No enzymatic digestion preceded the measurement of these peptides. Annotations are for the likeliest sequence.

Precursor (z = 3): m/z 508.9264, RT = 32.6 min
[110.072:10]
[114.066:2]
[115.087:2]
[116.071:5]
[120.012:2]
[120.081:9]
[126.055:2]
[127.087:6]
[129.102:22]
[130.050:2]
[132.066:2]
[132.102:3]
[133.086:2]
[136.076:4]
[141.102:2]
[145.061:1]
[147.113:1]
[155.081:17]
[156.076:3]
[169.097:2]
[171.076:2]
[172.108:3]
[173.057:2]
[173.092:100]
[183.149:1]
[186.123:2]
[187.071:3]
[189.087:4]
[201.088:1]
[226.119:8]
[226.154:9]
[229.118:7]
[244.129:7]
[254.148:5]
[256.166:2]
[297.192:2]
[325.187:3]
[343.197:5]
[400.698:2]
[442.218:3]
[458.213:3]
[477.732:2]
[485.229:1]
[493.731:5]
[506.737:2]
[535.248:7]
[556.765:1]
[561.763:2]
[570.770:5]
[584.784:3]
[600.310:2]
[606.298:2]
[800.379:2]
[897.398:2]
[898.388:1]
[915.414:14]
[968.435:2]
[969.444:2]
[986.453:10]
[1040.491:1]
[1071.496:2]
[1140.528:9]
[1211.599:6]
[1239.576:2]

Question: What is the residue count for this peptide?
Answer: It has 15 residues.

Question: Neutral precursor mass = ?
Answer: M = (m/z − 1.00728) × 3 = 1523.757 Da.

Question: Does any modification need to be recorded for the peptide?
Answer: No, there is none to report.

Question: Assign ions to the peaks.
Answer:
| m/z | ion |
|---|---|
| 173.092 | y_2+ +PG |
| 600.310 | b_5+ |
| 800.379 | b_7+ +EA |
| 400.698 | b_7++ |
| 915.414 | b_8+ +D |
| 458.213 | b_8++ |
| 986.453 | b_9+ +A |
| 493.731 | b_9++ |
| 1140.528 | b_11+ +PG |
| 570.770 | b_11++ |
| 155.081 | y_2-H2O+ |
| 897.398 | b_8-H2O+ |
| 898.388 | b_8-NH3+ |
| 968.435 | b_9-H2O+ |
| 561.763 | b_11-H2O++ |
| 141.102 | internal AP-CO |
| 169.097 | internal AP |
| 187.071 | internal EG |
| 201.088 | internal EA |
| 226.119 | internal APG |
| 254.148 | internal PGV |
| 325.187 | internal APGV |
| 969.444 | b_9-H2O+ M+1 |

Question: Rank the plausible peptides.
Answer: {"RKEGEEADAPGVIPG": "99%"}

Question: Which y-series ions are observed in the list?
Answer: y2.

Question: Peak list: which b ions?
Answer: b5, b7, b8, b9 and b11.